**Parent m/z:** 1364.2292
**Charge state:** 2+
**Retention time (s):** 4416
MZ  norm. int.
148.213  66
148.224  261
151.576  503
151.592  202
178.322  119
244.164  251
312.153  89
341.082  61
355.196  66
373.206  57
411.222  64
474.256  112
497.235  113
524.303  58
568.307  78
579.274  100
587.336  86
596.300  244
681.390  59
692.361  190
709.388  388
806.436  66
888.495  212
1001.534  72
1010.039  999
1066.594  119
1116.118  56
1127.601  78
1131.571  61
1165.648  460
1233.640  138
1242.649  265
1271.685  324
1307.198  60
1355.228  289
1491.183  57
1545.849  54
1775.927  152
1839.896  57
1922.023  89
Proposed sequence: NAPDVVLPPPAERPSAIDTSLLTEPK
Estimated confidence: 0.90
Other contenders: -
Mass error: -1.9 ppm | Matched intensity: 76% | Protein: arginine--tRNA ligase (FGENESH: predicted gene_12.5, A0A0K3CJX9) | Protein's organism: Rhodotorula toruloides | Precursor neutral mass: 2726.444 Da | Order taken from the database: P3-D4, P9-D18, T19-L21, P25-K26
What each peak is: y2 244.164, y3 373.206, y4 474.256, y5 587.336, y8 888.495, y18 1922.023, y19(2+) 1010.039, y20(2+) 1066.594, y21(2+) 1116.118, y22(2+) 1165.648, y24(2+) 1271.685, y25(2+) 1307.198, b5 497.235, b6 596.300, b7 709.388, b8 806.436, b22(2+) 1127.601, b24(2+) 1242.649, y3-18 355.196, y19-17(2+) 1001.534, b6-17 579.274, b7-17 692.361, b24-18(2+) 1233.640, a6 568.307, a7 681.390, prec-18(2+) 1355.228, int PDV 312.153, int PDVV 411.222, int PDVVL 524.303

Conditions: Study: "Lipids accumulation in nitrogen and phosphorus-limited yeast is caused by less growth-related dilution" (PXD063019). The study covers Yarrowia lipolytica and Rhodotorula toruloides. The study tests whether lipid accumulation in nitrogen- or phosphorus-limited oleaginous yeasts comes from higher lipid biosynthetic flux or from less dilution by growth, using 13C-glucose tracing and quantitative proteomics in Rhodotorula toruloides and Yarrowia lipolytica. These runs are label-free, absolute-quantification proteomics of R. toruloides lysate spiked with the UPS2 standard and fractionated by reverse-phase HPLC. Sample conditions: strain: IFO0880; material: cells; method: label-free data-dependent acquisition, Orbitrap Fusion Lumos. For digestion, trypsin was used. The experiment used HCD for fragmentation.